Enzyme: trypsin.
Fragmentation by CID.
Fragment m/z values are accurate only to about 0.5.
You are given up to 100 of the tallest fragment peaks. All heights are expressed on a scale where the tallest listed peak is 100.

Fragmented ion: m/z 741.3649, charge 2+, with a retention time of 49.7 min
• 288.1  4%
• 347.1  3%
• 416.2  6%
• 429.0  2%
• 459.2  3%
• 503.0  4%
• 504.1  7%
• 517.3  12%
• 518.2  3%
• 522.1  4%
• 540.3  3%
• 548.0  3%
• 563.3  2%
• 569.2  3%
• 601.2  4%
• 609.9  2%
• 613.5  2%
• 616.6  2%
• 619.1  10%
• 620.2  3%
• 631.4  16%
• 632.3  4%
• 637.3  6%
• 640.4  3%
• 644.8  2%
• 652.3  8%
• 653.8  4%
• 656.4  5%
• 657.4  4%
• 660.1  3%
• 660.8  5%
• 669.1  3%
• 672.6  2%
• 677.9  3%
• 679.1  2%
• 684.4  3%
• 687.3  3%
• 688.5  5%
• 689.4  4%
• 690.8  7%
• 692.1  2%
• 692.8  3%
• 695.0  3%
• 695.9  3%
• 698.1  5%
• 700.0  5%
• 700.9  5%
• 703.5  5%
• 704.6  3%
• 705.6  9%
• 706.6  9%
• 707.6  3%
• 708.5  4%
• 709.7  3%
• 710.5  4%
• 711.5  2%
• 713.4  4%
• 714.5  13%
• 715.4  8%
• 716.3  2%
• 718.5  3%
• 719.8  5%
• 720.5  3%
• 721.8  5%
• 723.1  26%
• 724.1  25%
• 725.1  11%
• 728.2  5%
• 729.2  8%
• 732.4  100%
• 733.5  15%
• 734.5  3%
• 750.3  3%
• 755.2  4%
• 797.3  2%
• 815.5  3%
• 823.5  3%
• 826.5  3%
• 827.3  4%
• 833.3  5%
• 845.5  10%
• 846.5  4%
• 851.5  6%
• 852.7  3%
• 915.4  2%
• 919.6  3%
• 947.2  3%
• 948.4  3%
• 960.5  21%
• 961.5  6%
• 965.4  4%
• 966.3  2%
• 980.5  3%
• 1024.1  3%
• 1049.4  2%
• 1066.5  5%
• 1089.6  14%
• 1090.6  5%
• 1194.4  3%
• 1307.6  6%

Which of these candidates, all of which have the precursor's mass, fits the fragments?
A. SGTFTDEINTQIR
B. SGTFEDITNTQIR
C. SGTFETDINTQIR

B. Matched b and y ions per candidate: 13 for A, 19 for B and 15 for C.

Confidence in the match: 99%
Peaks accounted for: 960.5 (y8), 631.4 (y5), 1089.6 (y9), 714.5 (y6-18), 517.3 (y4), 845.5 (y7), 619.1 (y10^2 or b6-18), 504.1 (b5-18), 1307.6 (b12), 961.5 (y8 iso1), 851.5 (b8), 416.2 (y3), 637.3 (b6), 833.3 (b8-18), 1090.6 (y9 iso1), 1066.5 (b10), 632.3 (y5 iso1), 965.4 (b9), 846.5 (y7 iso1), 1194.4 (b11), 750.3 (b7), 518.2 (y4 iso1), 966.3 (b9 iso1)